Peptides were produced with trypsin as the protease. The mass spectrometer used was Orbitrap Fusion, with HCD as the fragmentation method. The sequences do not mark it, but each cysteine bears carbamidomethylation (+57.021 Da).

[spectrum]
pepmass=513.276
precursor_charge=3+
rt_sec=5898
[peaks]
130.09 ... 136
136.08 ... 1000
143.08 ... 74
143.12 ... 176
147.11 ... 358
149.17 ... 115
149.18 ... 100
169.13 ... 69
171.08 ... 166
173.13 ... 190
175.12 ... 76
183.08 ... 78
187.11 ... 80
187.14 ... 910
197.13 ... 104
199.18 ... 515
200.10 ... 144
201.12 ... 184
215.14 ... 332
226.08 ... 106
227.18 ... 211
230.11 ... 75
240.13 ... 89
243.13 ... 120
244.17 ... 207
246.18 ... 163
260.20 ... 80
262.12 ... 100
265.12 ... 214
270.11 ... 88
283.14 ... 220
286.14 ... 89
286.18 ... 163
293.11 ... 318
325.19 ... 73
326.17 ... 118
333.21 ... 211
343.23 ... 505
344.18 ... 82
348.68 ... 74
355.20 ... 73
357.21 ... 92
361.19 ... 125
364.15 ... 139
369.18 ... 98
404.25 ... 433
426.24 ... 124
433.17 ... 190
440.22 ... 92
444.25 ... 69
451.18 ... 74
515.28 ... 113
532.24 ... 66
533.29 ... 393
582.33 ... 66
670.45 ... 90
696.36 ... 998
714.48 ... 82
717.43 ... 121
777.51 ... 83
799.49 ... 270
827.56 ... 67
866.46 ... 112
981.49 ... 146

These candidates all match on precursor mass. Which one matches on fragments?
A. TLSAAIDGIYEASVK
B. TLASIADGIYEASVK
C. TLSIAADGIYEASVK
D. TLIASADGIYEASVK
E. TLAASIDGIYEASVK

E.

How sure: 99%
Matched peaks:
* 147.11 = y1
* 246.18 = y2
* 333.21 = y3
* 404.25 = y4
* 533.29 = y5
* 696.36 = y6
* 348.68 = y6(2+)
* 866.46 = y8
* 981.49 = y9
* 215.14 = b2
* 286.18 = b3
* 357.21 = b4
* 444.25 = b5
* 130.09 = y1-17
* 515.28 = y5-18
* 197.13 = b2-18
* 426.24 = b5-18
* 187.14 = a2
* 143.08 = int. AA
* 173.13 = int. SI-28
* 187.11 = int. SV
* 201.12 = int. SI
* 230.11 = int. AAS
* 265.12 = int. YE-28
* 286.14 = int. IDG
* 293.11 = int. YE
* 364.15 = int. YEA
* 451.18 = int. YEAS
* 136.08 = imm(Y)